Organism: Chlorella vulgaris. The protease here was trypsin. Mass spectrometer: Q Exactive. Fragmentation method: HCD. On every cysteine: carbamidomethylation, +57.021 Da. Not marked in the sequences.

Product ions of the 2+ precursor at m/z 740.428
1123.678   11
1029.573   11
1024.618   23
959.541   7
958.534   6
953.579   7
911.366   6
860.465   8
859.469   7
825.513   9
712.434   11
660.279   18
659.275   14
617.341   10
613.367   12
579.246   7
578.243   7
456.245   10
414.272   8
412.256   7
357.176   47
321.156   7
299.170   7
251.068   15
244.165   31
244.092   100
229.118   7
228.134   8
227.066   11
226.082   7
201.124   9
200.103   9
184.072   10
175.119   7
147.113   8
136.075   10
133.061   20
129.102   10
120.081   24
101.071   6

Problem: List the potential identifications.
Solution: DQLVAQLVAQGLPK [very high, 99%]

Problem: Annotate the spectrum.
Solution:
mz,ion
244.092,b2
357.176,b3
244.165,y2
1024.618,y10
613.367,y6
712.434,y7
227.066,b2-NH3
1123.678,y11
129.102,y1-H2O
456.245,b4
200.103,int AQ
825.513,y8
147.113,y1
414.272,y4
299.170,int VAQ
412.256,int QLVA
953.579,y9
226.082,b2-H2O
101.071,immonium Q
Probably co-isolated: GSGFVAVEIPFTPR (2+), giving y1 175.119, y5 617.341, y7 859.469, y8 958.534, y9 1029.573